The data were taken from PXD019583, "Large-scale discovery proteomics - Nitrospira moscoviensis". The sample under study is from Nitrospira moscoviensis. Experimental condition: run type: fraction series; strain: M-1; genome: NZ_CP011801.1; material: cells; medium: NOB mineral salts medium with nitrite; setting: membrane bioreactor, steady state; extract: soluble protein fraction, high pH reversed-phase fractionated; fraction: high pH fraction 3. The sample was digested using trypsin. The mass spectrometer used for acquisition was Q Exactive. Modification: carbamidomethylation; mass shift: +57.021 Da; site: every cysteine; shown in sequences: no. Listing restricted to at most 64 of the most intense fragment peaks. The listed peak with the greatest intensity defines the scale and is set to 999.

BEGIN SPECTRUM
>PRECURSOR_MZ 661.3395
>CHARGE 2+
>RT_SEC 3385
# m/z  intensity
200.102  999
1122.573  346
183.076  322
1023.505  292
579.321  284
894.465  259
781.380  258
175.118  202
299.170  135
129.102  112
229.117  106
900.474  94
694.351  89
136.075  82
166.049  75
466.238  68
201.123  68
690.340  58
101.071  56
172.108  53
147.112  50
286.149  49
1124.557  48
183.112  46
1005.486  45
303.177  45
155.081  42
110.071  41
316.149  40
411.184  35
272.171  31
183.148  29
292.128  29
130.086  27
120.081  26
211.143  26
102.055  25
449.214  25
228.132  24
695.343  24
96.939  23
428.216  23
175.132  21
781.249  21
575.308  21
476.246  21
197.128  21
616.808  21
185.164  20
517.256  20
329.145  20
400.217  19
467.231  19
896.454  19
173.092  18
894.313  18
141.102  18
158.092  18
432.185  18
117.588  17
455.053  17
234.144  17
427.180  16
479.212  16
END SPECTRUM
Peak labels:
- 175.118: y1
- 303.177: y2
- 466.238: y3
- 579.321: y4
- 694.351: y5
- 781.380: y6
- 894.465: y7
- 1023.505: y8
- 1122.573: y9
- 200.102: b2
- 299.170: b3
- 428.216: b4
- 158.092: y1-NH3
- 286.149: y2-NH3
- 449.214: y3-NH3
- 1005.486: y8-H2O
- 616.808: y10-H2O++
- 183.076: b2-NH3
- 411.184: b4-NH3
- 172.108: a2
- 400.217: a4
- 183.112: internal-LS-H2O
- 201.123: internal-LS
- 228.132: internal-QV
- 229.117: internal-VE
- 292.128: internal-YQ
- 316.149: internal-LSD
- 479.212: internal-SDLY
- 101.071: Imm-Q
- 102.055: Imm-E
- 136.075: Imm-Y
Best match: AQVELSDLYQR
Assignment confidence: near certain, 99%
PTMs: none
Calculated monoisotopic mass: 1320.6674 Da
Intensity explained: 80%
Backbone bonds with an ion: 9 of 10
Species: Nitrospira moscoviensis
Measured neutral mass: 1320.664 Da
Order not fixed by the main ion series: A1-Q2